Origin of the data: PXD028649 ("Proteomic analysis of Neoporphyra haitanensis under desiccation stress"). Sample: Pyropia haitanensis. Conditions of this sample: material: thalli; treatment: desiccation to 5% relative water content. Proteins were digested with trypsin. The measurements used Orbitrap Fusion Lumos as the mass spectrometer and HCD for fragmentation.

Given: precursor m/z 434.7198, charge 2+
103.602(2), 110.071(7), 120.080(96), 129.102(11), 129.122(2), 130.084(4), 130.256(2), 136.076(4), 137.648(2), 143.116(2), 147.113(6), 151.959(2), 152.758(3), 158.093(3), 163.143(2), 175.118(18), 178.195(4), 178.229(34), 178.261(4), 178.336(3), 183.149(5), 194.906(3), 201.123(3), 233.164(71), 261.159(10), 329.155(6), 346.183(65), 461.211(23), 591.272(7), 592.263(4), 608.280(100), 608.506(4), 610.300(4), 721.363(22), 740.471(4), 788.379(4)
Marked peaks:
| m/z | ion |
|---|---|
| 175.118 | y1 |
| 346.183 | y3 |
| 461.211 | y4 |
| 608.280 | y5 |
| 721.363 | y6 |
| 261.159 | b2 |
| 158.093 | y1-NH3 |
| 329.155 | y3-NH3 |
| 233.164 | a2 |
| 120.080 | imm. F |
Likeliest peptide: FLFDGNR
ID confidence: almost certain
Alternatives: n/a
Molecular formula: C40H57N11O11 | Monoisotopic mass: 867.4239 Da | Residues the ladder does not order: G5-N6